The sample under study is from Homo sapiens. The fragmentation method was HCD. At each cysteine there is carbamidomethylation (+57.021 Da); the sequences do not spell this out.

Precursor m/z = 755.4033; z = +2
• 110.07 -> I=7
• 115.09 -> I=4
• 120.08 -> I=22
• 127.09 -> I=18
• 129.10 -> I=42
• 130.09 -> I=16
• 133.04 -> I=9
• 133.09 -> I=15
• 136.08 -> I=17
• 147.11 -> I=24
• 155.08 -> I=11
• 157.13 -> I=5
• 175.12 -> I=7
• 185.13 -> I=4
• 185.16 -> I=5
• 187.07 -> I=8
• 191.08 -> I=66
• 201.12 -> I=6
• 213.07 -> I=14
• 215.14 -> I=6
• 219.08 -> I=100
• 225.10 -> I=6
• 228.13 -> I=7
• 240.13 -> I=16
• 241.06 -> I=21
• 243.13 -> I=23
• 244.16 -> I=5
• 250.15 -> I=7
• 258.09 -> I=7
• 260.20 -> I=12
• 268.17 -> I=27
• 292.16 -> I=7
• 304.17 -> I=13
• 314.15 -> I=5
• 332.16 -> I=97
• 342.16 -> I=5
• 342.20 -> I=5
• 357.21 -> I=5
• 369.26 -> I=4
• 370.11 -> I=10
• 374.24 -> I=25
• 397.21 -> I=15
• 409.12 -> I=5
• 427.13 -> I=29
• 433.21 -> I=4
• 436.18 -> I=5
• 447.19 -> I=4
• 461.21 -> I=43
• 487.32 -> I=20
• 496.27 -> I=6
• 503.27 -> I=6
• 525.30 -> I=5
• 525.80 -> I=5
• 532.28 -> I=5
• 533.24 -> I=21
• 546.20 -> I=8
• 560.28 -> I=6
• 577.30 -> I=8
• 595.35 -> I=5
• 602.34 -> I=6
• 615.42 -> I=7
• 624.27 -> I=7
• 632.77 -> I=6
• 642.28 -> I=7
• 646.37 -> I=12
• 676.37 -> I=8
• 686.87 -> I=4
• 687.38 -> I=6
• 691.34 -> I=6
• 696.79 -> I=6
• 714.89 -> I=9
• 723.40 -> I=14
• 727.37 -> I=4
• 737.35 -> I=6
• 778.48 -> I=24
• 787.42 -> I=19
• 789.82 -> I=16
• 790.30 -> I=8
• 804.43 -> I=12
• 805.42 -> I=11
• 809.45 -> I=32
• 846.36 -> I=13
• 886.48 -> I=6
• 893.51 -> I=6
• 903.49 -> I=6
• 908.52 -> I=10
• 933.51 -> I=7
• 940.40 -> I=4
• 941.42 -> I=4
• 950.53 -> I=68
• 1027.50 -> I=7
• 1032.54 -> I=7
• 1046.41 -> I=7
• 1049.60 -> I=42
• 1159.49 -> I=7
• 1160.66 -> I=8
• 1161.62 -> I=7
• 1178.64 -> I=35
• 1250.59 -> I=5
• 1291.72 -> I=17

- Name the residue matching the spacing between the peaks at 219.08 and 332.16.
  Subtraction gives 113.08, which matches the residue mass of leucine or isoleucine (L/I) (113.08).

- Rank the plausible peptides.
  - M(+15.99)ALEVGDYKINLK: high

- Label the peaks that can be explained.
  * 147.11 = y(1)
* 260.20 = y(2)
* 374.24 = y(3)
* 487.32 = y(4)
* 615.42 = y(5)
* 778.48 = y(6)
* 893.51 = y(7)
* 950.53 = y(8)
* 1049.60 = y(9)
* 525.30 = y(9)^2
* 1178.64 = y(10)
* 1291.72 = y(11)
* 646.37 = y(11)^2
* 219.08 = b(2)
* 332.16 = b(3)
* 461.21 = b(4)
* 560.28 = b(5)
* 129.10 = y(1)-H2O
* 130.09 = y(1)-NH3
* 357.21 = y(3)-NH3
* 933.51 = y(8)-NH3
* 1161.62 = y(10)-NH3
* 155.08 = b(2)-CH4SO
* 268.17 = b(3)-CH4SO
* 314.15 = b(3)-H2O
* 397.21 = b(4)-CH4SO
* 496.27 = b(5)-CH4SO
* 191.08 = a(2)
* 304.17 = a(3)
* 433.21 = a(4)
* 532.28 = a(5)
* 723.40 = precursor-CH4SO^2
* 157.13 = internal AL-CO
* 185.13 = internal AL
* 215.14 = internal LE-CO
* 228.13 = internal IN
* 243.13 = internal LE
* 292.16 = internal YK
* 342.20 = internal LEV
* 136.08 = immonium Y
* 525.80 = y(9)^2 isotope

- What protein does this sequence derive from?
  Cadherin-1 (CDH1, P12830), residues 656 to 668.

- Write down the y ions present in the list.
  y1, y2, y3, y4, y5, y6, y7, y8, y9, y10 and y11.